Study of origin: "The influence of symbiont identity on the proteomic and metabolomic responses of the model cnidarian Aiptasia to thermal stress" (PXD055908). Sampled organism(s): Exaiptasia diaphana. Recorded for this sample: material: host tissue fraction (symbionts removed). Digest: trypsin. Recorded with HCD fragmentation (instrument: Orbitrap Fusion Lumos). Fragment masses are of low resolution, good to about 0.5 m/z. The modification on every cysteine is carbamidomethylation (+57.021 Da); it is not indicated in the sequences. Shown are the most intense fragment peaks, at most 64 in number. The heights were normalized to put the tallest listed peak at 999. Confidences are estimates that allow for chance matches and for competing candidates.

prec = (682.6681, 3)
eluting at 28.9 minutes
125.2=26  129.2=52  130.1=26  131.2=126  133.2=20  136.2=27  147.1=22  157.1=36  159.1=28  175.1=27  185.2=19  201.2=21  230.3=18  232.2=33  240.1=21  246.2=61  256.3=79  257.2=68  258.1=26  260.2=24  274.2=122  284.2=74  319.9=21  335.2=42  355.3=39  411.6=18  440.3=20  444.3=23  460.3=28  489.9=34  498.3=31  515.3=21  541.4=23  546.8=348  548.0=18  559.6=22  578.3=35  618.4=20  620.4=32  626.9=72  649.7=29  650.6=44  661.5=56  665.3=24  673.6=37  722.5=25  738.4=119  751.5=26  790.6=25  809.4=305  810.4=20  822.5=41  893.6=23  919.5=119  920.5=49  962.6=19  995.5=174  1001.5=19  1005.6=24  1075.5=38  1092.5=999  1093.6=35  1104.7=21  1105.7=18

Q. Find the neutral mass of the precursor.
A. The expression (m/z − 1.00728) × 3 evaluates to 2044.982 Da.

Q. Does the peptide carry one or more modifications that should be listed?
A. Yep: oxidation on M11.

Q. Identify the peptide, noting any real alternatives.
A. VRDGLPLAASM(ox)PSDQETSR - almost certain

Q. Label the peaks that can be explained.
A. y15^2 = 809.4, y8 = 919.5, b2 = 256.3, y8+i = 920.5, y1-H2O = 157.1, y1 = 175.1, b7 = 751.5, b9 = 893.6, b5 = 541.4